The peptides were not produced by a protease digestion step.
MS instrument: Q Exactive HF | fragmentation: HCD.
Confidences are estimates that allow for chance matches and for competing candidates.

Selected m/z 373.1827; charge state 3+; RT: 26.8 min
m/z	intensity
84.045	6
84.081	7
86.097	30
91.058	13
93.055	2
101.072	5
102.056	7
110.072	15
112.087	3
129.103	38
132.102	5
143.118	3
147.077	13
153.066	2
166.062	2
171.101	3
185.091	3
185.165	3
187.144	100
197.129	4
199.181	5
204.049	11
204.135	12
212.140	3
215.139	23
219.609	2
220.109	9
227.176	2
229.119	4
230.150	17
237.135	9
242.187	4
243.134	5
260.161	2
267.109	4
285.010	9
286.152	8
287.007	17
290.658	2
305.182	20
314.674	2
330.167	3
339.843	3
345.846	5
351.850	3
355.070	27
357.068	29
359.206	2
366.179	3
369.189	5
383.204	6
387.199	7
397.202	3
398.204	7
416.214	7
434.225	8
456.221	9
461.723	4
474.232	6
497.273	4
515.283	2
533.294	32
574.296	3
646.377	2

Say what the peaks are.
86.097 = immonium L/I, 110.072 = immonium H, 456.221 = b4-H2O, 286.152 = b2, 102.056 = immonium E, 387.199 = b3, 398.204 = y3, 84.045 = immonium E-H2O, 474.232 = b4, 132.102 = y1, 369.189 = b3-H2O, 243.134 = y2-H2O, 497.273 = y4, 351.850 = parent-CH4SO³⁺, 112.087 = immonium R-NH3, 359.206 = a3

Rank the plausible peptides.
RETSM(ox)VHEL
Probability correct: 99%